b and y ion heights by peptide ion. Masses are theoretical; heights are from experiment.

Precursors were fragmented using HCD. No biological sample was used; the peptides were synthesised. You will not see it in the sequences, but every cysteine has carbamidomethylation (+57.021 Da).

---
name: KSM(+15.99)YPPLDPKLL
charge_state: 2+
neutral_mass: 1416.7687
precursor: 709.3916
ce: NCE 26
mz_values: [245.186, 363.170, 373.281, 470.334, 523.255, 526.233, 585.361, 587.302, 623.286, 643.844, 795.497, 833.423, 892.550, 948.450, 1045.502, 1055.614, 1173.597, 1289.681]
intensity_values: [4, 2, 3, 68, 2, 12, 3, 4, 3, 38, 3, 9, 14, 100, 1, 2, 4, 3]
ann: ["y2", "b3", "y3", "y4", "b9 2+", "b4", "y5", "b10 2+", "b5", "b11 2+", "y7", "b7", "y8", "b8", "b9", "y9", "b10", "y11"]

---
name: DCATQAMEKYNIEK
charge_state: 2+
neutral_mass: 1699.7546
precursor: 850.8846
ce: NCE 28
mz_values: [147.113, 276.065, 276.155, 347.102, 389.239, 448.150, 503.282, 576.208, 627.313, 647.245, 656.768, 666.346, 677.837, 713.356, 778.286, 793.371, 794.441, 907.328, 923.483, 1035.423, 1054.524, 1125.561, 1198.487, 1253.620, 1312.530, 1354.667]
intensity_values: [44, 88, 68, 72, 20, 56, 28, 20, 12, 52, 20, 40, 64, 52, 16, 84, 52, 16, 44, 8, 76, 100, 16, 36, 16, 28]
ann: ["y1", "b2", "y2", "b3", "y3", "b4", "y4", "b5", "y10 2+", "b6", "b11 2+", "y5", "y11 2+", "y12 2+", "b7", "y13 2+", "y6", "b8", "y7", "b9", "y8", "y9", "b10", "y10", "b11", "y11"]

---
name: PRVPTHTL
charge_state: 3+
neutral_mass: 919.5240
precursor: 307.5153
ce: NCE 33
mz_values: [127.584, 132.102, 177.118, 233.150, 254.161, 344.698, 353.230, 370.208, 395.222, 471.256, 551.330, 568.309]
intensity_values: [5, 9, 1, 6, 100, 2, 13, 6, 1, 3, 23, 2]
ann: ["b2 2+", "y1", "b3 2+", "y2", "b2", "b6 2+", "b3", "y3", "b7 2+", "y4", "b5", "y5"]

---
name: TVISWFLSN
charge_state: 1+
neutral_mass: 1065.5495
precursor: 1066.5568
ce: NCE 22
mz_values: [401.239, 480.245, 587.319, 666.325, 734.387, 753.357, 847.471, 934.503]
intensity_values: [17, 24, 21, 35, 100, 39, 79, 51]
ann: ["b4", "y4", "b5", "y5", "b6", "y6", "b7", "b8"]

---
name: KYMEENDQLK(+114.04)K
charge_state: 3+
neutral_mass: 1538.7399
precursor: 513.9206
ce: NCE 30
mz_values: [147.113, 251.671, 292.166, 373.214, 389.251, 423.206, 430.235, 455.684, 502.335, 552.249, 559.278, 630.393, 681.291, 697.324, 706.330, 745.420, 795.334, 859.463, 910.361, 1038.420, 1151.504]
intensity_values: [45, 3, 20, 8, 80, 51, 4, 22, 100, 47, 4, 24, 55, 4, 7, 34, 25, 13, 51, 19, 9]
ann: ["y1", "y3 2+", "b2", "y5 2+", "y2", "b3", "y6 2+", "b7 2+", "y3", "b4", "y8 2+", "y4", "b5", "b10 2+", "y10 2+", "y5", "b6", "y6", "b7", "b8", "b9"]

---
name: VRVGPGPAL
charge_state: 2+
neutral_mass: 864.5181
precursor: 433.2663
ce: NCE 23
mz_values: [132.102, 203.139, 256.177, 283.674, 300.192, 332.200, 355.245, 357.213, 367.719, 412.267, 454.266, 509.319, 511.287, 566.341, 610.356, 734.431, 766.457]
intensity_values: [31, 2, 11, 7, 20, 74, 4, 2, 53, 9, 11, 2, 5, 100, 11, 78, 3]
ann: ["y1", "y2", "b2", "b6 2+", "y3", "b7 2+", "b3", "y4", "b8 2+", "b4", "y5", "b5", "y6", "b6", "y7", "b8", "y8"]

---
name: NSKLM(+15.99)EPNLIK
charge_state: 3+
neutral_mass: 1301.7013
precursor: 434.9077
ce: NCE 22
mz_values: [147.113, 202.082, 260.197, 292.692, 295.652, 357.213, 360.173, 373.281, 430.731, 443.261, 465.721, 487.273, 522.263, 551.320, 584.377, 590.297, 594.836, 713.419, 719.339, 860.455, 930.435, 973.539, 1043.519]
intensity_values: [22, 4, 9, 37, 3, 1, 4, 7, 5, 2, 2, 21, 4, 31, 77, 4, 100, 16, 3, 5, 2, 4, 2]
ann: ["y1", "b2", "y2", "y5 2+", "b5 2+", "y6 2+", "b6 2+", "y3", "y7 2+", "b4", "b8 2+", "y8 2+", "b9 2+", "y9 2+", "y5", "b5", "y10 2+", "y6", "b6", "y7", "b8", "y8", "b9"]

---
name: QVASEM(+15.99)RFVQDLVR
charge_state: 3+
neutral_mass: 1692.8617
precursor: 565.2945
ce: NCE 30
mz_values: [175.119, 228.134, 299.171, 315.682, 387.271, 502.298, 516.801, 590.319, 630.357, 654.840, 698.356, 729.425, 733.875, 783.409, 876.494]
intensity_values: [11, 8, 1, 1, 19, 14, 8, 22, 27, 22, 49, 6, 100, 9, 2]
ann: ["y1", "b2", "b3", "y5 2+", "y3", "y4", "y8 2+", "y9 2+", "y5", "y10 2+", "y11 2+", "y6", "y12 2+", "y13 2+", "y7"]

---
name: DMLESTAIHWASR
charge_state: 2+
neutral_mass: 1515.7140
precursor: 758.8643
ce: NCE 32
mz_values: [175.119, 247.075, 262.151, 333.188, 360.159, 471.251, 489.201, 514.767, 519.267, 576.233, 579.289, 635.831, 656.326, 701.351, 748.318, 769.410, 840.448, 861.402, 941.495, 998.461, 1028.527, 1157.570, 1270.654]
intensity_values: [18, 100, 11, 21, 31, 6, 15, 20, 42, 3, 17, 26, 72, 4, 5, 38, 43, 3, 43, 7, 87, 66, 17]
ann: ["y1", "b2", "y2", "y3", "b3", "y8 2+", "b4", "y9 2+", "y4", "b5", "y10 2+", "y11 2+", "y5", "y12 2+", "b7", "y6", "y7", "b8", "y8", "b9", "y9", "y10", "y11"]

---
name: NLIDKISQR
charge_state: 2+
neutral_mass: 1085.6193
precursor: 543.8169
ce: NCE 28
mz_values: [175.119, 228.134, 316.198, 341.218, 373.711, 390.210, 430.253, 456.245, 486.795, 503.294, 631.389, 697.424, 746.416, 859.500]
intensity_values: [6, 50, 3, 19, 11, 19, 53, 6, 19, 25, 28, 6, 100, 75]
ann: ["y1", "b2", "y5 2+", "b3", "y6 2+", "y3", "y7 2+", "b4", "y8 2+", "y4", "y5", "b6", "y6", "y7"]

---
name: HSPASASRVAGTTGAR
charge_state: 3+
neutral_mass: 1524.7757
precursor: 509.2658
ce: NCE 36
mz_values: [175.119, 225.098, 488.270, 523.789, 562.294, 567.305, 602.823, 633.331, 651.350, 694.866, 732.400]
intensity_values: [6, 32, 1, 2, 3, 4, 7, 5, 100, 36, 4]
ann: ["y1", "b2", "y10 2+", "y11 2+", "y6", "y12 2+", "y13 2+", "y7", "y14 2+", "y15 2+", "y8"]

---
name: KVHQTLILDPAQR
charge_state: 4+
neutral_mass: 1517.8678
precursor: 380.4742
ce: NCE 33
mz_values: [175.119, 228.171, 236.137, 247.148, 293.651, 297.672, 303.178, 354.214, 365.230, 374.215, 410.756, 464.265, 467.298, 471.267, 493.288, 524.811, 586.294, 594.336, 707.420, 820.504]
intensity_values: [56, 1, 67, 1, 1, 13, 63, 58, 6, 81, 35, 9, 6, 100, 3, 9, 3, 10, 34, 16]
ann: ["y1", "b2", "y4 2+", "b4 2+", "y5 2+", "b5 2+", "y2", "b6 2+", "b3", "y3", "b7 2+", "y12 3+", "b8 2+", "y4", "b4", "b9 2+", "y5", "b5", "b6", "b7"]

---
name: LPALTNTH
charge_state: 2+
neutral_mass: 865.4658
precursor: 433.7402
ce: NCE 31
mz_values: [156.077, 211.144, 257.124, 282.181, 371.167, 377.198, 472.215, 585.299, 656.336, 753.389]
intensity_values: [41, 11, 17, 14, 14, 100, 33, 48, 67, 17]
ann: ["y1", "b2", "y2", "b3", "y3", "y7 2+", "y4", "y5", "y6", "y7"]

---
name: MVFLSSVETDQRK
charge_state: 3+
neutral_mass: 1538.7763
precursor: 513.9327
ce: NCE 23
mz_values: [231.116, 378.185, 431.272, 481.749, 525.265, 581.807, 647.347, 655.341, 704.875, 776.390, 1049.522]
intensity_values: [15, 2, 1, 2, 11, 12, 1, 100, 16, 1, 1]
ann: ["b2", "b3", "y3", "y8 2+", "y9 2+", "y10 2+", "y5", "y11 2+", "y12 2+", "y6", "y9"]